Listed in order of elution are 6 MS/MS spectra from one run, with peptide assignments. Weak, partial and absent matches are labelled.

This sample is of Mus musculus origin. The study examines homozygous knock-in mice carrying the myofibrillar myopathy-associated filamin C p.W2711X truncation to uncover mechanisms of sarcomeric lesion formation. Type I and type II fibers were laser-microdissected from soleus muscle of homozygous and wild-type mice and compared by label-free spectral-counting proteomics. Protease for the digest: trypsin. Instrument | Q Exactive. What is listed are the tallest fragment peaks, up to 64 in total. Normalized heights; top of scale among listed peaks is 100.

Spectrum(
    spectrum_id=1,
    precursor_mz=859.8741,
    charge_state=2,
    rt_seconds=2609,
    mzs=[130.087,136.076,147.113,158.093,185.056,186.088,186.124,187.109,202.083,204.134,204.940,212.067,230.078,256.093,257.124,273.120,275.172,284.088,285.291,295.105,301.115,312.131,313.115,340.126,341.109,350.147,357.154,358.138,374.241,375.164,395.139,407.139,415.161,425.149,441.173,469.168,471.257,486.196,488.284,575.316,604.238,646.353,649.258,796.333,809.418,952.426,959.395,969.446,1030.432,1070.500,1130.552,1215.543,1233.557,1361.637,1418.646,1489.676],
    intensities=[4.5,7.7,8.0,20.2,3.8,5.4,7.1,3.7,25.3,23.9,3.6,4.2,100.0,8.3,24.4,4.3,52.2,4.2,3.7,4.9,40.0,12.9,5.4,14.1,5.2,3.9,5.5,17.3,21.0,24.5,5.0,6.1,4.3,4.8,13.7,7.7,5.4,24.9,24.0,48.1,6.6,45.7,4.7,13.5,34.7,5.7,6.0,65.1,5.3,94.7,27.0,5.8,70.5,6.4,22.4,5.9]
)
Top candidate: (+57.02)-GDAGQYTC(+57.02)YASNVAGK (0.45); or GD(+57.02)AGQYTC(+57.02)YASNVAGK (0.20)
Peak annotations (best match): y1 147.11, y2 204.13, y3 275.17, y4 374.24, y5 488.28, y6 575.32, y7 646.35, y8 809.42, y9 969.45, y10 1070.50, y11 1233.56, y13 1418.65, y14 1489.68, b2 230.08, b3 301.12, b4 358.14, b5 486.20, b6 649.26, y1-17 130.09, y2-18 186.12, y2-17 187.11, y5-17 471.26, y9-17 952.43, y11-18 1215.54, b2-18 212.07, b4-18 340.13, b5-17 469.17, a2 202.08, a3 273.12, internal GQ-28 158.09, internal GQ 186.09, internal AGQ 257.12, internal C(+57.02)YA 395.14, internal YTC(+57.02)-18 407.14, internal YTC(+57.02) 425.15, imm Y 136.08

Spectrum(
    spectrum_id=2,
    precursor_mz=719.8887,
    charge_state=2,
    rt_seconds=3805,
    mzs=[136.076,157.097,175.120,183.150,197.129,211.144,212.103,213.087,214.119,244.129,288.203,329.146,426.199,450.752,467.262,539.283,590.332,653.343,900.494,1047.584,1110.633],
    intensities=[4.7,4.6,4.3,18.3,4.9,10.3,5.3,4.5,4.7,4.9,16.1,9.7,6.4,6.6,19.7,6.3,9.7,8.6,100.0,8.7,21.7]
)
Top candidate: VGGDPIPNVK(+27.99)WTK (0.85)
Peak annotations: y4 590.33, y7 900.49, y7^2 450.75, y9 1110.63, b2 157.10, b3 214.12, b4 329.15, b5 426.20, b6 539.28, internal PI-28 183.15, internal PI 211.14, internal PN 212.10, internal DP 213.09, internal PNVK(+27.99) 467.26, internal PNVK(+27.99)W 653.34

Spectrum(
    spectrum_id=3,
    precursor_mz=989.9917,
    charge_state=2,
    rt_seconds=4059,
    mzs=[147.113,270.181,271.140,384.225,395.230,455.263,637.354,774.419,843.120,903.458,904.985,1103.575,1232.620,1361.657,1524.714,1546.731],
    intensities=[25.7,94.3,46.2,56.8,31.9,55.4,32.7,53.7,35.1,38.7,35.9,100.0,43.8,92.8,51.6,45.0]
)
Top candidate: LK(+27.99)NAYEESLEHLETFK (0.85)
Peak annotations: y1 147.11, y3 395.23, y5 637.35, y6 774.42, y7 903.46, y9 1103.58, y10 1232.62, y11 1361.66, y12 1524.71, b2 270.18, b3 384.23, b4 455.26, internal K(+27.99)N 271.14

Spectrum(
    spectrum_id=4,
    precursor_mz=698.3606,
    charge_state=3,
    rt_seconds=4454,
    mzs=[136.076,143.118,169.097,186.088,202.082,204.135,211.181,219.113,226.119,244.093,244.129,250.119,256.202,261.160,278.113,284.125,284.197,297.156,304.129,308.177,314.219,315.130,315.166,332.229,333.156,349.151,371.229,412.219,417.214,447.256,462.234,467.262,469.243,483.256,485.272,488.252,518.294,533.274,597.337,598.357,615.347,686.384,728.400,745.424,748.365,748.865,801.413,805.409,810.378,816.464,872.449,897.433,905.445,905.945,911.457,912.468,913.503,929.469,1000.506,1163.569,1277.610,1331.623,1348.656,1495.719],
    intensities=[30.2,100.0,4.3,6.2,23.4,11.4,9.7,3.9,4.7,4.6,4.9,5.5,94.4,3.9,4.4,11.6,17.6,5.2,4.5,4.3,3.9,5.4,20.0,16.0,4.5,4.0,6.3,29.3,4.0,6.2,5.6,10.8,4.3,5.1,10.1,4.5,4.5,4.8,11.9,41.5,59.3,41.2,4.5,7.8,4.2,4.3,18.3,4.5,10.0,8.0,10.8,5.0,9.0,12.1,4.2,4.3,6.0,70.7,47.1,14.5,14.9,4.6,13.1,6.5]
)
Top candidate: (+57.02)-LLSNLFANYAGADAPADKGK (0.70)
Peak annotations: y2 204.14, y3 332.23, y4 447.26, y5 518.29, y6 615.35, y6^2 308.18, y7 686.38, y8 801.41, y9 872.45, y10 929.47, y11 1000.51, y12 1163.57, y13 1277.61, y14 1348.66, y15 1495.72, y15^2 748.37, y18^2 905.45, b2 284.20, b3 371.23, b4 485.27, b5 598.36, b6 745.42, b7 816.46, y3-18 314.22, y6-18 597.34, y10-18 911.46, y14-17 1331.62, b4-18 467.26, b6-17 728.40, a1 143.12, a2 256.20, internal AP 169.10, internal AN 186.09, internal SN 202.08, internal FA 219.11, internal GAD 244.09, internal DK 244.13, internal NY-28 250.12, internal LF 261.16, internal NY 278.11, internal DAP 284.13, internal LSN-18 297.16, internal AGAD 315.13, internal LSN 315.17, internal FAN 333.16, internal ANY 349.15, internal PADK 412.22, internal SNLF 462.23, internal PADKG 469.24, imm Y 136.08, y15^2 iso1 748.87, y18^2 iso1 905.95, y10-18 iso1 912.47

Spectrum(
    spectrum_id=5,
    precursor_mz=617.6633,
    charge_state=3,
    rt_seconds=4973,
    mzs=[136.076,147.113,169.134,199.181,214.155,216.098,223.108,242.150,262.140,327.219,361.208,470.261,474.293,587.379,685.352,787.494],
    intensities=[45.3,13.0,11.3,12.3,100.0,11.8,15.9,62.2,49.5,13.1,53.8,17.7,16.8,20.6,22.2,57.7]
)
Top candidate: (+57.02)-AIIDNTESYSLLIVDK (0.70)
Peak annotations: y1 147.11, y2 262.14, y3 361.21, y4 474.29, y5 587.38, y7 787.49, b2 242.15, b4 470.26, b6 685.35, a2 214.16, internal NT 216.10, imm Y 136.08

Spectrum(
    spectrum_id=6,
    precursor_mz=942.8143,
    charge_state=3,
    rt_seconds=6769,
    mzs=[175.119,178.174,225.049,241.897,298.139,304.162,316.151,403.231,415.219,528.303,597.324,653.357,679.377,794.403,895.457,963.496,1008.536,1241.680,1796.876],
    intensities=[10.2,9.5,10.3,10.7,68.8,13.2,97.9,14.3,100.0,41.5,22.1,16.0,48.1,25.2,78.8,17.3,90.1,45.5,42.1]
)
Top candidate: (+27.99)-TSVVLSWTKPDFDGGSIITDYLVER (0.40)
Peak annotations: y1 175.12, y2 304.16, y3 403.23, y5 679.38, y6 794.40, y7 895.46, y8 1008.54, y16 1796.88, b3 316.15, b4 415.22, b5 528.30, b3-18 298.14, b6-18 597.32